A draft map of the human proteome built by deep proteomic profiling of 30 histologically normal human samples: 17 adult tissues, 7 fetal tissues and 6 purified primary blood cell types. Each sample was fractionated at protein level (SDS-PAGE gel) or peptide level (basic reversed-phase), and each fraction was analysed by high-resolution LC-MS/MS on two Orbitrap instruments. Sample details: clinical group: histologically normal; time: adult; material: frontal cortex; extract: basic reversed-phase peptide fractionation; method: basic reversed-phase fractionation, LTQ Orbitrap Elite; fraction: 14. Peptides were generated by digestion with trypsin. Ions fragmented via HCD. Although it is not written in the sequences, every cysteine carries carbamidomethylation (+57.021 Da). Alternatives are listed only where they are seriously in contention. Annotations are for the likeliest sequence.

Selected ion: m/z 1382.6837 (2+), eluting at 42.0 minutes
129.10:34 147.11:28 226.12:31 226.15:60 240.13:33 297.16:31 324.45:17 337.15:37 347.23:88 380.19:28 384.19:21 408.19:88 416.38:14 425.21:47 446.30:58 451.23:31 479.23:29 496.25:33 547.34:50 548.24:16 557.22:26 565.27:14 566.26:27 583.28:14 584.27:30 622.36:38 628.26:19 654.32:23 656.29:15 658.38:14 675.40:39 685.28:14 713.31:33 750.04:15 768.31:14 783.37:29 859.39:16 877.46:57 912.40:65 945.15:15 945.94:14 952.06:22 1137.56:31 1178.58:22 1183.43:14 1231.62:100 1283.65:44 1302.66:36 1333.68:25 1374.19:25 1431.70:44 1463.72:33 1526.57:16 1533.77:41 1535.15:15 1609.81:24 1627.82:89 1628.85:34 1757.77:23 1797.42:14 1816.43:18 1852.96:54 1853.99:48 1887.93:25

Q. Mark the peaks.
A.
- 147.11: y1 +K
- 347.23: y3 +TV
- 446.30: y4 +V
- 547.34: y5 +T
- 675.40: y6 +Q
- 877.46: y8 +SD
- 1231.62: y12
- 1302.66: y13 +A
- 1431.70: y14 +E
- 1627.82: y16 +PV
- 1852.96: y18 +PK
- 425.21: b5
- 496.25: b6 +A
- 583.28: b7 +S
- 654.32: b8 +A
- 783.37: b9 +E
- 912.40: b10 +E
- 1137.56: b12 +PK
- 1333.68: b14 +PV
- 1533.77: b16 +EA
- 1887.93: b20
- 129.10: y1-H2O
- 658.38: y6-NH3
- 1609.81: y16-H2O
- 337.15: b4-NH3
- 408.19: b5-NH3
- 479.23: b6-NH3
- 565.27: b7-H2O
- 566.26: b7-NH3
- 226.12: internal GPA
- 226.15: internal PK
- 240.13: internal PAA
- 297.16: internal GPAA
- 557.22: internal PAAN[Deamidated]SD
- 622.36: internal PKPVEA

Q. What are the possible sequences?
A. AQGPAASAEEPKPVEAPAAN[Deamidated]SDQTVTVK - confident

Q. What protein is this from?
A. Brain acid soluble protein 1 (BASP1, P80723), residues 199 to 226.

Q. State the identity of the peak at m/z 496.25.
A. Ion: b6. m/z: 496.25. Corresponds to the first 6 residues (AQGPAA), charge 1+.

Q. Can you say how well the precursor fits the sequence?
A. The theoretical m/z is 1382.6854, which gives an error of -1.2 ppm.

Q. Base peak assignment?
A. For m/z 1231.62, the assignment is y12: the last 12 residues (PAANSDQTVTVK), charge 1+.